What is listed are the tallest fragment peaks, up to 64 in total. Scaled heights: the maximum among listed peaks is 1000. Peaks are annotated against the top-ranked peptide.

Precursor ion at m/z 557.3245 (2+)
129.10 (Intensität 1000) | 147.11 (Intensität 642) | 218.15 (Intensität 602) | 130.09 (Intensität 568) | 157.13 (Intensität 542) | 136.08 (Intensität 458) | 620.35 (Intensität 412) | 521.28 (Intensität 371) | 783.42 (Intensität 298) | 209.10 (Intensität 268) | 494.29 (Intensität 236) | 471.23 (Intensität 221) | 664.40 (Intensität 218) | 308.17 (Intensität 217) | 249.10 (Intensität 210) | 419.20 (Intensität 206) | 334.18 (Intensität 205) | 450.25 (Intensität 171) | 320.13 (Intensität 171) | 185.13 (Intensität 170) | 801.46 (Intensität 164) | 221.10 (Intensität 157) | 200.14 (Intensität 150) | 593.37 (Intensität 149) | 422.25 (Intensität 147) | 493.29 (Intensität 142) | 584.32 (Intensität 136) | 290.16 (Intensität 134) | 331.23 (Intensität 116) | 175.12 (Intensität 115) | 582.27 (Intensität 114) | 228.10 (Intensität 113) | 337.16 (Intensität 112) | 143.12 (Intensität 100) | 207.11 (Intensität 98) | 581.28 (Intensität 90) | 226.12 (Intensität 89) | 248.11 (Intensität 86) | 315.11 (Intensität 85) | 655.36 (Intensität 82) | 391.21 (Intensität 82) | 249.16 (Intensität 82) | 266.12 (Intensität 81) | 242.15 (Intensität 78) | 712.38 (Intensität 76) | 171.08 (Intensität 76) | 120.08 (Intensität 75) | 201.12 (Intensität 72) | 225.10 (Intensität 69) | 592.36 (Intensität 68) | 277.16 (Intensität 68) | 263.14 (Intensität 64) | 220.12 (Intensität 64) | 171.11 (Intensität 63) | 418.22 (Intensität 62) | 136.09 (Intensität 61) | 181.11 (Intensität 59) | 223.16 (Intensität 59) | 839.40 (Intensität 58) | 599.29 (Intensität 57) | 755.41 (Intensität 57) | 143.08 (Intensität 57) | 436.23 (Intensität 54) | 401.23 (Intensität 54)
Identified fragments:
129.10  y1-18
130.09  y1-17
136.08  imm Y
143.12  int(AV-28)
147.11  y1
157.13  a2
171.11  int(AV)
181.11  int(HA-28)
185.13  b2
200.14  y2-18
201.12  y2-17
209.10  int(HA)
218.15  y2
242.15  int(LQ)
249.16  int(YI-28)
263.14  int(VY)
266.12  int(QH)
277.16  int(YI)
308.17  int(HAV)
331.23  y3
334.18  int(AVY)
337.16  int(QHA)
401.23  y7^2
422.25  a4
436.23  int(QHAV)
450.25  b4
471.23  int(HAVY)
493.29  a5
494.29  y4
521.28  b5
592.36  a6
593.37  y5
620.35  b6
664.40  y6
755.41  a7
783.42  b7
801.46  y7
Peptide call: ALQHAVYIAK
Posterior probability: 99%
Mods: none | Chemical formula: C52H84N14O13 | Theoretical neutral mass: 1112.6342 Da | Precursor mass error: +0.2 ppm | Intensity explained: 76% | Bond coverage: 8 of 9 | Measured neutral mass: 1112.634 Da | Order not fixed by the main ion series: A1-L2

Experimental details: The study's record names Candida albicans and Proteus mirabilis HI4320. The sample: strain: HI4320; medium: KBM cell culture medium; treatment: none (unconditioned medium); time: 5 h. Digested with trypsin. Analysis was carried out on Q Exactive HF.